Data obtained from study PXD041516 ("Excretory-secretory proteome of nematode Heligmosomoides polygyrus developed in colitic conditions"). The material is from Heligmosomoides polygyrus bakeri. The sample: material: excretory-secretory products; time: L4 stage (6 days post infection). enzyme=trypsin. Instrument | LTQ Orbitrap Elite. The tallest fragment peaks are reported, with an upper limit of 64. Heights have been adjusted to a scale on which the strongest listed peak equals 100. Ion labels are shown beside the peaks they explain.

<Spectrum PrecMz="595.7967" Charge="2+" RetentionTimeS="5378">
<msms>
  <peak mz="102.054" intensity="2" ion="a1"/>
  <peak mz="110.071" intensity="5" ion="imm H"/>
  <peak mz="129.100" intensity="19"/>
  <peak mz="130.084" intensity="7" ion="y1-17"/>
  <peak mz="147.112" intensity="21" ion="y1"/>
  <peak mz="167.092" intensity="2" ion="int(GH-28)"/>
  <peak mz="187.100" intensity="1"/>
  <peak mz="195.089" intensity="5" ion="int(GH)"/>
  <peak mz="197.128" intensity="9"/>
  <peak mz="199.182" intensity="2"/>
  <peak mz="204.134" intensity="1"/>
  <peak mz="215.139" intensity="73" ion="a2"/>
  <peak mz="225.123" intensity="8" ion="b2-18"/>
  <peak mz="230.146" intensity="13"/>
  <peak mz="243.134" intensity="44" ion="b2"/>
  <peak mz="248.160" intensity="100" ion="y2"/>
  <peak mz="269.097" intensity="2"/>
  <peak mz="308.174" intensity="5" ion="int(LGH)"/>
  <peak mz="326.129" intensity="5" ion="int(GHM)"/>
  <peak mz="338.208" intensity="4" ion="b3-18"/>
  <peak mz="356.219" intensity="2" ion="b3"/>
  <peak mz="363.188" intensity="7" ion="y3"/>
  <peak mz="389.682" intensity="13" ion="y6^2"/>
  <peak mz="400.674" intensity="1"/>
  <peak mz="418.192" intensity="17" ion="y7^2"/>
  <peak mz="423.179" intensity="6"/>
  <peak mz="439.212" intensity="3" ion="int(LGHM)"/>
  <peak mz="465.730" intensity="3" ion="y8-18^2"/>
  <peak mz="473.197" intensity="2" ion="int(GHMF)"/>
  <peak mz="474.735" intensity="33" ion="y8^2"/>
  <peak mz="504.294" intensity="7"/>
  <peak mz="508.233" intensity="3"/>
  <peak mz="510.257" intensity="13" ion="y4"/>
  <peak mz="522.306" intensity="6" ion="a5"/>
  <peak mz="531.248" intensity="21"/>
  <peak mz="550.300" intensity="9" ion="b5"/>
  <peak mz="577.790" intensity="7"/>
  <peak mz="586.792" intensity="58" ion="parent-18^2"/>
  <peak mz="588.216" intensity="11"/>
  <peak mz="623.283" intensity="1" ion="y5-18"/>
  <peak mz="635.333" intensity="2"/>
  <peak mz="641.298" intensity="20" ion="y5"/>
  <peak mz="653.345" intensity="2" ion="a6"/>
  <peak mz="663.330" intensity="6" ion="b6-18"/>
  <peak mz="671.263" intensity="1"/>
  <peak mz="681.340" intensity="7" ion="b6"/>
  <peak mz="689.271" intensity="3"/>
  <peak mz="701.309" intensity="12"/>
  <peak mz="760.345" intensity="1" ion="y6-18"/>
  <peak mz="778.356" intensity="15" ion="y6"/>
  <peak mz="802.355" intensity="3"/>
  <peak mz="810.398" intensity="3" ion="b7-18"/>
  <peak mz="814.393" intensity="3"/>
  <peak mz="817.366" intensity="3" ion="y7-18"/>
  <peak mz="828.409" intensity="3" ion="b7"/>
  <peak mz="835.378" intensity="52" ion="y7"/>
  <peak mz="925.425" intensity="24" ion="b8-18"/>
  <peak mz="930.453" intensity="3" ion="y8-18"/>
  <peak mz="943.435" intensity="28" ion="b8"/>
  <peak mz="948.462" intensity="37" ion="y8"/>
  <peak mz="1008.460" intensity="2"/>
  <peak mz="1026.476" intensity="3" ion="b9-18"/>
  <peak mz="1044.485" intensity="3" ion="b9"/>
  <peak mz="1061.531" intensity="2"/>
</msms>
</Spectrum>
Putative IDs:
* ELLGHMFDTK, 99%
Modified residues: none
Molecular formula: C53H83N13O16S
Cleavages seen: 8 of 9
Protein: DNA-directed RNA polymerase (HPBE_LOCUS15579, A0A183G2N6)
Observed mass: 1189.579 Da
Order taken from the database: E1-L2